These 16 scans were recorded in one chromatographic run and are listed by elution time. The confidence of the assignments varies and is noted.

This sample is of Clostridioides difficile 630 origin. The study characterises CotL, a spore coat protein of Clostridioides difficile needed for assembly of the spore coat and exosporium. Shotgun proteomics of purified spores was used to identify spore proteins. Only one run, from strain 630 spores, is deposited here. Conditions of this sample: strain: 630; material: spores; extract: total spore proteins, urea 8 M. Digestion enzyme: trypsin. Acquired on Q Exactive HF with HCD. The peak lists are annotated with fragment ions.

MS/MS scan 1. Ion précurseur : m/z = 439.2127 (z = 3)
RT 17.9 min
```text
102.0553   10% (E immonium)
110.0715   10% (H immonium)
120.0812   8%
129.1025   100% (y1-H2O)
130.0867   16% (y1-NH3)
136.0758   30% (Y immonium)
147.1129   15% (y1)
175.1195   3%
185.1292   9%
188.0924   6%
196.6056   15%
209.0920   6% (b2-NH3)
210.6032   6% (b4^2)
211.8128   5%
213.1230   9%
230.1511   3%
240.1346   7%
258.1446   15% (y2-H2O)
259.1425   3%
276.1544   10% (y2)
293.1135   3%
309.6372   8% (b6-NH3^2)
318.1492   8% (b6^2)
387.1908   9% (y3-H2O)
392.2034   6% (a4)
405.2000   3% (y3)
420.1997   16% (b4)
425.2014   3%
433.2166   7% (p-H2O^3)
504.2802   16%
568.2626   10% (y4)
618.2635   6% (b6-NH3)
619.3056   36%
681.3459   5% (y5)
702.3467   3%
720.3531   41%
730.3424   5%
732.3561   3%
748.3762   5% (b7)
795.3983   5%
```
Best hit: KD[Dehydrated]GHTNLYEEK
Certainty: 0.85
Modifications: dehydration on D2

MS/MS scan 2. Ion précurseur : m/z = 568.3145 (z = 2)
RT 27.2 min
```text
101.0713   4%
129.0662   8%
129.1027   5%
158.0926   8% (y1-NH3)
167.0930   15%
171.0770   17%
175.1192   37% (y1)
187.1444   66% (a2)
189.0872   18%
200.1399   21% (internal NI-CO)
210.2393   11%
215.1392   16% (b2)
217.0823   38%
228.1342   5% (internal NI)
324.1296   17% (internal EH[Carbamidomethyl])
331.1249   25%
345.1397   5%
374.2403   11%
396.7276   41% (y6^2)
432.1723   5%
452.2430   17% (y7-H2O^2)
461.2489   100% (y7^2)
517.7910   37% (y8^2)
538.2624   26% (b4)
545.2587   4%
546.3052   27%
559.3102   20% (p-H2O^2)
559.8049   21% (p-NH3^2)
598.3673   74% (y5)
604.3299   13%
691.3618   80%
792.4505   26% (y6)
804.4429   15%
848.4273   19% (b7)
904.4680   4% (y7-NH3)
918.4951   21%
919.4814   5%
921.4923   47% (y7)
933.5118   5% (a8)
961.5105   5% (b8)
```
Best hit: TLEH[Carbamidomethyl]PVNIR
Certainty: 0.75

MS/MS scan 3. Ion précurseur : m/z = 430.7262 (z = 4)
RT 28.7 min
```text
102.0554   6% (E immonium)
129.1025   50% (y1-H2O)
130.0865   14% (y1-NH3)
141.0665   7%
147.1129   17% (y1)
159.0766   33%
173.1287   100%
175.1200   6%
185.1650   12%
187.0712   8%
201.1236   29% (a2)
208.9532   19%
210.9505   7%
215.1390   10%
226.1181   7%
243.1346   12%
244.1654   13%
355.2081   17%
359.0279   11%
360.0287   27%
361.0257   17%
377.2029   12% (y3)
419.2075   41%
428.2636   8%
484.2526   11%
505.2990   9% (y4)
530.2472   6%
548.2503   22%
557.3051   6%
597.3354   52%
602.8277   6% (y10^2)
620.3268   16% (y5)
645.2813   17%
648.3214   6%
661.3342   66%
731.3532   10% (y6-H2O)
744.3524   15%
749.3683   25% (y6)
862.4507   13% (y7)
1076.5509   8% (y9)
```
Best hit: IDANTKDVLEDKTEK as its M+1 isotope
Certainty: 0.99
Modifications: none

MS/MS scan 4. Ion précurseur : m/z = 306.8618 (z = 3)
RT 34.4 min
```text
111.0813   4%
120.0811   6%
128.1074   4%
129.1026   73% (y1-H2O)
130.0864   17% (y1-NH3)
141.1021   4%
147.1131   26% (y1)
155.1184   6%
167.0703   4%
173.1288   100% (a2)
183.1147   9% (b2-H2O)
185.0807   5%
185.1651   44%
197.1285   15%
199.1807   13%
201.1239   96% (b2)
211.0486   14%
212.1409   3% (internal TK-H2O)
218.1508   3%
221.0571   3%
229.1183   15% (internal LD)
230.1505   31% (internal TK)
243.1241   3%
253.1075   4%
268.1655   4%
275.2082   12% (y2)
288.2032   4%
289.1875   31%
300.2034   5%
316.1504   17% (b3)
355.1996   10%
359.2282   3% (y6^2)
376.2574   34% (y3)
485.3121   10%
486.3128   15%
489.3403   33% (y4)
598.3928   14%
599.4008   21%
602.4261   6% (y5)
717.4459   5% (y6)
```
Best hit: SLDLITKK as its M+1 isotope
Certainty: 0.99
Modifications: none

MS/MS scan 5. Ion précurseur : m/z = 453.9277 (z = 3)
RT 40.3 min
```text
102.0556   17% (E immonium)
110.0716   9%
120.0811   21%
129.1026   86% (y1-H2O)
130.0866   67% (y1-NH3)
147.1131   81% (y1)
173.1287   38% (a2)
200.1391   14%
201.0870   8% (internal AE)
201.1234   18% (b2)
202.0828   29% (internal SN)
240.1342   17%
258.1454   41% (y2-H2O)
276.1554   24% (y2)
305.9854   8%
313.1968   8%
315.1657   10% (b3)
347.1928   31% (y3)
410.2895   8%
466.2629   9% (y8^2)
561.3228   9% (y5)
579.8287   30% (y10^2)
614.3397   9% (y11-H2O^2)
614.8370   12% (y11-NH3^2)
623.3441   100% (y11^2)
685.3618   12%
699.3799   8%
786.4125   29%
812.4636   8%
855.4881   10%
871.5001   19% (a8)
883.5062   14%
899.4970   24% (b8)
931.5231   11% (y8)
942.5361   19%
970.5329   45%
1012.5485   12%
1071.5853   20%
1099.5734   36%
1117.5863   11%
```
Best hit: ISNIVRDTIAEK as its M+1 isotope
Certainty: 0.99
Modifications: none

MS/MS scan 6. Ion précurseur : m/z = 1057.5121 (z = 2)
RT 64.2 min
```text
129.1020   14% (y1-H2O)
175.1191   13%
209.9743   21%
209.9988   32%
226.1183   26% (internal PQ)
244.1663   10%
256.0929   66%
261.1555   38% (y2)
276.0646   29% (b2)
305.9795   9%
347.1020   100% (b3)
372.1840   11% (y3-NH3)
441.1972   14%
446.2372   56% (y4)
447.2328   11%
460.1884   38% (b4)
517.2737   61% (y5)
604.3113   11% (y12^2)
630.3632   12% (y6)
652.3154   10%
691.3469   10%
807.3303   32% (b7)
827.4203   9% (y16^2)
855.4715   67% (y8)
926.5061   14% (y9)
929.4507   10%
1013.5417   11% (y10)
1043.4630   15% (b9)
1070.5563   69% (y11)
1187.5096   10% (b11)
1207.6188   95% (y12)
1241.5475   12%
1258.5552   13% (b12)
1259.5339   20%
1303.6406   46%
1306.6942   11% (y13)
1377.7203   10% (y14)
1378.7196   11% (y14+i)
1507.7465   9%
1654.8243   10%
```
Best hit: DC[Carbamidomethyl]AIFEAVHGSAPQIAGQNK as its M+1 isotope
Certainty: 0.99
Modifications: carbamidomethylation on C2

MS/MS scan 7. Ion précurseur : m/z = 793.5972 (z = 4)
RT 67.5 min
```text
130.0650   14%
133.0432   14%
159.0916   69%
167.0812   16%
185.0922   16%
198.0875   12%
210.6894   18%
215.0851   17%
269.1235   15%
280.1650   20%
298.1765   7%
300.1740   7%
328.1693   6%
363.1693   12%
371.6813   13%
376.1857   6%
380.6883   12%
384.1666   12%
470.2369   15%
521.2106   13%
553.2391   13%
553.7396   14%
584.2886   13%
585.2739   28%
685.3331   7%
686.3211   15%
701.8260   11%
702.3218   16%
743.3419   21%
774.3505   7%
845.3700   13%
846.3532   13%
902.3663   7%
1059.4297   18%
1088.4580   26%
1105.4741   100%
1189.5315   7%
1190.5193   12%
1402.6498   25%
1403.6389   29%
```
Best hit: unidentified

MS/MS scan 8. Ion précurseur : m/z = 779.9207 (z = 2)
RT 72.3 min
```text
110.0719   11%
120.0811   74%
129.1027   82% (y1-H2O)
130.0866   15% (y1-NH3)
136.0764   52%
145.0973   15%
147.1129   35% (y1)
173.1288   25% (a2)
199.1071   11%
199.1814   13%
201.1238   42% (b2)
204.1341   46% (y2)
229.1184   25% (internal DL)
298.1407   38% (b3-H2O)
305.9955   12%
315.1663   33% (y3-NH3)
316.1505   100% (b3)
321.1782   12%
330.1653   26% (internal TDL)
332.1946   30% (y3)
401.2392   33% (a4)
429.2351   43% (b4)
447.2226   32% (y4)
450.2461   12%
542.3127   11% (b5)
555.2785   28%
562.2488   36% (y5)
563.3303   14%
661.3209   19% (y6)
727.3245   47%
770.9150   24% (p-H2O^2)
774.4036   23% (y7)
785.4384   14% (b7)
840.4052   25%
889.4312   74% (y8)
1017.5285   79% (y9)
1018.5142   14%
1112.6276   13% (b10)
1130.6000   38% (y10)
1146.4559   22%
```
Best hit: VTDLLKDLVDN[Deamidated]QGK
Certainty: 0.95
Modifications: deamidation on N11

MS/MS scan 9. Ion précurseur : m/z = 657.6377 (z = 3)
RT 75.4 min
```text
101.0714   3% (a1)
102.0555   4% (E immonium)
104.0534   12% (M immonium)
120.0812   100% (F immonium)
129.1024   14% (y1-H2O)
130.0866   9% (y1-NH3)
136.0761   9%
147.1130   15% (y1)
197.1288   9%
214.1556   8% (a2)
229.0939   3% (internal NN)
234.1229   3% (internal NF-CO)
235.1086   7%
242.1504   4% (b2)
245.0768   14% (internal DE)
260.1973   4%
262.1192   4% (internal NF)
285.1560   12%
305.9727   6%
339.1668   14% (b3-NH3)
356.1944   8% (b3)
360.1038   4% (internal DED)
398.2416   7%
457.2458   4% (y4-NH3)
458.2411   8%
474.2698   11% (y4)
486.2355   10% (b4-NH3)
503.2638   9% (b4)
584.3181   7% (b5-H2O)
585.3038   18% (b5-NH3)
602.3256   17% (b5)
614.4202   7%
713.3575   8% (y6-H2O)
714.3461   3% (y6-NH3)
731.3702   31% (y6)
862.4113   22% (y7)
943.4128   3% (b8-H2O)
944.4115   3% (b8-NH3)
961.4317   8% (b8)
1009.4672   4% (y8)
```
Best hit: QINFVDEDFMEQNNVK as its M+1 isotope
Certainty: 0.99
Modifications: none

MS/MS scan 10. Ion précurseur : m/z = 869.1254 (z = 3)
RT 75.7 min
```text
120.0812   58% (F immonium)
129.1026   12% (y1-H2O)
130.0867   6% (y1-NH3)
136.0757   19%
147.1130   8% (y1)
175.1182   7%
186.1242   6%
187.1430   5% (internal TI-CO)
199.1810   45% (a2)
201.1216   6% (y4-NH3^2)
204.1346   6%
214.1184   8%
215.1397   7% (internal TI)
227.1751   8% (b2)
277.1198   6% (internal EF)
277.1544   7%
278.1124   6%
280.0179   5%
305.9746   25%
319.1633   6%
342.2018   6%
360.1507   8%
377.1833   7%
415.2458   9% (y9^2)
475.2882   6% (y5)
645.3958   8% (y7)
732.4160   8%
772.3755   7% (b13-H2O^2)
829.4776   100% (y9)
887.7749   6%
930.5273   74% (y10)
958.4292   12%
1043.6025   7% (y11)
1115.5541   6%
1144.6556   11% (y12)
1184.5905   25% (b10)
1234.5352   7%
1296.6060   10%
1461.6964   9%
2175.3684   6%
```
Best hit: IISDIRNENEFETITPSGLGGTIK as its M+1 isotope
Certainty: 0.90
Modifications: none

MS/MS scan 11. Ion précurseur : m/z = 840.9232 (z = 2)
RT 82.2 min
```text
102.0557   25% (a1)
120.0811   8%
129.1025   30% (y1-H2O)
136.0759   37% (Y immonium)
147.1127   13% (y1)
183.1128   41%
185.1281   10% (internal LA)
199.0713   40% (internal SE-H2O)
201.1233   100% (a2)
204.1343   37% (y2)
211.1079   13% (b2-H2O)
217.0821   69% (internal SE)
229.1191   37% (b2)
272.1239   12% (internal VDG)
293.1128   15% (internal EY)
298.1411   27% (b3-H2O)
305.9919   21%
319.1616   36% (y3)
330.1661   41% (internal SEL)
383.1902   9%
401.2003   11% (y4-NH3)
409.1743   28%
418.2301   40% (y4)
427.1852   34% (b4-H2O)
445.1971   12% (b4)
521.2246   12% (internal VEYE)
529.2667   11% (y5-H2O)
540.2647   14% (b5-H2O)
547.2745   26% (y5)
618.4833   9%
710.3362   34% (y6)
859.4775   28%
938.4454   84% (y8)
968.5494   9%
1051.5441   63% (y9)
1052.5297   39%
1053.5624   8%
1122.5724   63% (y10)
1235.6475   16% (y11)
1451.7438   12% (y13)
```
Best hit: EVSELAIVEYEVDGK as its M+1 isotope
Certainty: 0.99
Modifications: none

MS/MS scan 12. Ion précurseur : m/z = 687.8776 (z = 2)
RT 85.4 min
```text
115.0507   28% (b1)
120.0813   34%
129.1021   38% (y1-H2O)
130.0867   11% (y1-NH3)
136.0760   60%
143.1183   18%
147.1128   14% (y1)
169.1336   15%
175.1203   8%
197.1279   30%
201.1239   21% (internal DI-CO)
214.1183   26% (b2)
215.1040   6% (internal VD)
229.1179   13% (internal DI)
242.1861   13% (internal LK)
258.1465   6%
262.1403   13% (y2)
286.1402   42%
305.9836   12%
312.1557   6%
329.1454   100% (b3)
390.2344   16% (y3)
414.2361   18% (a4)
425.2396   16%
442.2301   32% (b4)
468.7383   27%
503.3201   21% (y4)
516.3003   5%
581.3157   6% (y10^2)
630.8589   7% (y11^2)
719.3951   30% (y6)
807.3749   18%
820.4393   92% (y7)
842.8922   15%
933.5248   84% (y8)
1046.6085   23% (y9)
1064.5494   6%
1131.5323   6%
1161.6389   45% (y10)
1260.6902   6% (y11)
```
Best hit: [Carbamyl]-AVDILTSELKDK
Certainty: 0.85
Modifications: carbamylation on the N-terminus

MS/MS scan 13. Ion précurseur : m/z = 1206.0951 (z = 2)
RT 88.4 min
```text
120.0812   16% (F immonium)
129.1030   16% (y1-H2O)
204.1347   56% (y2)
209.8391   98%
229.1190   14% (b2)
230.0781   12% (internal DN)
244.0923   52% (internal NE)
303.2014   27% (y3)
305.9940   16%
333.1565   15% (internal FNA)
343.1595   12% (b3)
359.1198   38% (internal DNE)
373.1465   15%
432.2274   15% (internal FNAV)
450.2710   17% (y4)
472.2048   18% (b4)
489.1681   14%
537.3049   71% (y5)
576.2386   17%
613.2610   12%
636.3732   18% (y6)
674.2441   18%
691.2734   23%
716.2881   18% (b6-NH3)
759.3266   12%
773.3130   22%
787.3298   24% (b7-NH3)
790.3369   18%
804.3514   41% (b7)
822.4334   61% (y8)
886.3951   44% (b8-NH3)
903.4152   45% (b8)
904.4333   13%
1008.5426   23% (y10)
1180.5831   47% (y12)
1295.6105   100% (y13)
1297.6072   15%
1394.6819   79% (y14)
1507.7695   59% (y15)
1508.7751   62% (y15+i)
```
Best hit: IDNEFNAVIVN[Deamidated]GDSVGEVSFVGK as its M+1 isotope
Certainty: 0.90
Modifications: deamidation on N11

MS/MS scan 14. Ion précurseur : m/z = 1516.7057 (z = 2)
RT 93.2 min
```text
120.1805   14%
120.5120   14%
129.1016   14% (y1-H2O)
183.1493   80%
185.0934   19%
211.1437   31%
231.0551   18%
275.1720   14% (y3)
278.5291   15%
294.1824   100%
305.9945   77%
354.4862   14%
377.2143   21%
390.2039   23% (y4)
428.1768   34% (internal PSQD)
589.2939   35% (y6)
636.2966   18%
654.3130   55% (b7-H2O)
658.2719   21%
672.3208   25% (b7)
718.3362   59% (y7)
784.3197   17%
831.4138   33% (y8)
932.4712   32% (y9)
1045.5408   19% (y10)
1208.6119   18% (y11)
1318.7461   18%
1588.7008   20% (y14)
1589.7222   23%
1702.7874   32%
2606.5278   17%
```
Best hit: DGSPITTPSQDMVLGC[Carbamidomethyl]YYLTIEAQDGAK as its M+2 isotope
Certainty: 0.85
Could also be: DGSPITTPSQ[Deamidated]DMVLGC[Carbamidomethyl]YYLTIEAQDGAK as its M+1 isotope, probability 0.05
A deamidated peptide is hard to tell from a heavier isotope of the unmodified one.
Modifications: carbamidomethylation on C16

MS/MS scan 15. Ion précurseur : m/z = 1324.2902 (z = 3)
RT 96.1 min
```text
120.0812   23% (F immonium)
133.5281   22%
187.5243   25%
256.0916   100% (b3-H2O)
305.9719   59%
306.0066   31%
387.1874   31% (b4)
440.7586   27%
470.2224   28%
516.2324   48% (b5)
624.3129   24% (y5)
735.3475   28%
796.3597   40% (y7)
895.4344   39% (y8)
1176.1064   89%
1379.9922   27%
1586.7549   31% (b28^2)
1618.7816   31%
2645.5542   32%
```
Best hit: DTGLEFAPNNTIIADEYM[Oxidation]LTNDKDIYVVGDC[Carbamidomethyl]AFVK as its M+3 isotope
Certainty: 0.20
Could also be: DTGLEFAPNN[Deamidated]TIIADEYM[Oxidation]LTNDKDIYVVGDC[Carbamidomethyl]AFVK as its M+2 isotope, probability 0.15; DTGLEFAPNNTIIADEYM[Oxidation]LTN[Deamidated]DKDIYVVGDC[Carbamidomethyl]AFVK as its M+2 isotope, probability 0.15; DTGLEFAPN[Deamidated]NTIIADEYM[Oxidation]LTNDKDIYVVGDC[Carbamidomethyl]AFVK as its M+2 isotope, probability 0.10
A deamidated peptide is hard to tell from a heavier isotope of the unmodified one.

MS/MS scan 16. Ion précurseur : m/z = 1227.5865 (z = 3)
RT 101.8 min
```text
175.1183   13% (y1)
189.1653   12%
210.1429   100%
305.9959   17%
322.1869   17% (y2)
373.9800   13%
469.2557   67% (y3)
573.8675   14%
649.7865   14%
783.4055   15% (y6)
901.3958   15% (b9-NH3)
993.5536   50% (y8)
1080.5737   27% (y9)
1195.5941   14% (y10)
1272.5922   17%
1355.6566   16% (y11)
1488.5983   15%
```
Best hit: TSNTETANVGDIITYTVTLDNTC[Carbamidomethyl]DSPLTNVFFR as its M+1 isotope
Certainty: 0.85
Modifications: carbamidomethylation on C23